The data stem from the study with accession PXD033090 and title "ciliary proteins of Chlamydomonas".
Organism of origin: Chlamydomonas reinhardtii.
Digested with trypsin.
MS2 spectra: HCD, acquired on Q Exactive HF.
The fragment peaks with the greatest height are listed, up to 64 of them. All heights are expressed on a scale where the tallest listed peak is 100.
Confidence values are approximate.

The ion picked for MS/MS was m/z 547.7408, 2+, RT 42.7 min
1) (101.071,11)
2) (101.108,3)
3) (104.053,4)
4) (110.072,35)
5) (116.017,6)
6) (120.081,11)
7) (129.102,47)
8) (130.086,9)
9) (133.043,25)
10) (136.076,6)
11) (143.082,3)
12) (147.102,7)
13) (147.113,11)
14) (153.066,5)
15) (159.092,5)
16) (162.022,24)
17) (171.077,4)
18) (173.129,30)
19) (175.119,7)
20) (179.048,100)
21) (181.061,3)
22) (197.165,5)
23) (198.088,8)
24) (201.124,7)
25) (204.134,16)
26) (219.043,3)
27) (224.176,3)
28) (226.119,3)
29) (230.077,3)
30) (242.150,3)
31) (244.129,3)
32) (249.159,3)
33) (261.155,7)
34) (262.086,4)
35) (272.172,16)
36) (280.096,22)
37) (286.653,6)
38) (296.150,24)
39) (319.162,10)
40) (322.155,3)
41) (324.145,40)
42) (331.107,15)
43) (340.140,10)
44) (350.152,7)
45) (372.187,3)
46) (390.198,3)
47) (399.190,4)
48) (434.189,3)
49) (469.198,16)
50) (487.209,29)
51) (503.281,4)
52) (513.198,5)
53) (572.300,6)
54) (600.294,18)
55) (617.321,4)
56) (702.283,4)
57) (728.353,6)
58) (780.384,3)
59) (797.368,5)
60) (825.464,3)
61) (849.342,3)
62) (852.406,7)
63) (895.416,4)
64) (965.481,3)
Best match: HWYIQSTC(+57.02)
Confidence in the match: high
Chemical formula: C49H67N13O14S; Monoisotopic mass: 1093.4651 Da; Error: +1.8 ppm; Intensity explained: 52%; Cleavages seen: 6 of 7; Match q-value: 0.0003; Observed mass: 1093.467 Da; Stretches of unproven order: H1-W2
Annotation: 179.048 y1 | 280.096 y2 | 324.145 b2 | 487.209 b3 | 600.294 b4 | 728.353 b5 | 262.086 y2-H2O | 469.198 b3-H2O | 797.368 b6-H2O | 399.190 b6-H2O++ | 296.150 a2 | 572.300 a4 | 242.150 int IQ | 322.155 int WY-CO | 350.152 int WY | 101.071 immonium Q | 110.072 immonium H | 133.043 immonium C(cam) | 136.076 immonium Y | 159.092 immonium W